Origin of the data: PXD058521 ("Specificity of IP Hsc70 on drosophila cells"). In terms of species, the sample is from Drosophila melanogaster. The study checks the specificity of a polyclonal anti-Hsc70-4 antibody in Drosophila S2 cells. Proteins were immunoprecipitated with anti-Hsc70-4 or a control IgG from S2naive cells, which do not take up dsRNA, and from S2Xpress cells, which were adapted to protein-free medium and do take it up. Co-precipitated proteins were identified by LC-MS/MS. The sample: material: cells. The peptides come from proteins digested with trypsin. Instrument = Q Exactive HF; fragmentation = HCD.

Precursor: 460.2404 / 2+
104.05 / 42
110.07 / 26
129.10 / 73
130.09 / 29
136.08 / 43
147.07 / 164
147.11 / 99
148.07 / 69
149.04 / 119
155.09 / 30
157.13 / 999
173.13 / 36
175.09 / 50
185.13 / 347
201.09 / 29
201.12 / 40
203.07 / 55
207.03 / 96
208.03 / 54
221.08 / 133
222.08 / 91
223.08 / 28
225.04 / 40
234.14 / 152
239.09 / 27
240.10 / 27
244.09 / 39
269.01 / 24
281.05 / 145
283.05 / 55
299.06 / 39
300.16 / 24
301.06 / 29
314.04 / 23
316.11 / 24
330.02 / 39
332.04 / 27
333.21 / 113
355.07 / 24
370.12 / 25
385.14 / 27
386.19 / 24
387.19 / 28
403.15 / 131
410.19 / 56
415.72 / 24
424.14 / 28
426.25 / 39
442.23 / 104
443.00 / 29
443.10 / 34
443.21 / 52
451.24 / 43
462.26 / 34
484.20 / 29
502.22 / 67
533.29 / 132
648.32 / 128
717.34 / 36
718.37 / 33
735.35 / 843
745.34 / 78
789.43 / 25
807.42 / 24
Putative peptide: ALSDAEVSK - confident, 99%
Molecular formula: C38H66N10O16
Monoisotopic mass: 918.4658 Da
Explained intensity: 60%
Backbone bonds with an ion: 7 of 8
From protein: Heat shock 70 kDa protein cognate 5 (Hsc70-5, P29845)
Species: Drosophila melanogaster
Residues the ladder does not order: A1-L2
Ion assignments: 157.13 [a(2)], 735.35 [y(7)], 185.13 [b(2)], 234.14 [y(2)], 533.29 [y(5)], 403.15 [internal SDAE], 648.32 [y(6)], 333.21 [y(3)], 147.11 [y(1)], 129.10 [y(1)-H2O], 451.24 [p-H2O^2], 201.12 [internal LS], 717.34 [y(7)-H2O], 173.13 [internal LS-CO], 462.26 [y(4)], 130.09 [y(1)-NH3], 201.09 [internal AE], 387.19 [b(4)], 415.72 [y(8)-H2O^2], 300.16 [internal AEV], 316.11 [internal DAE]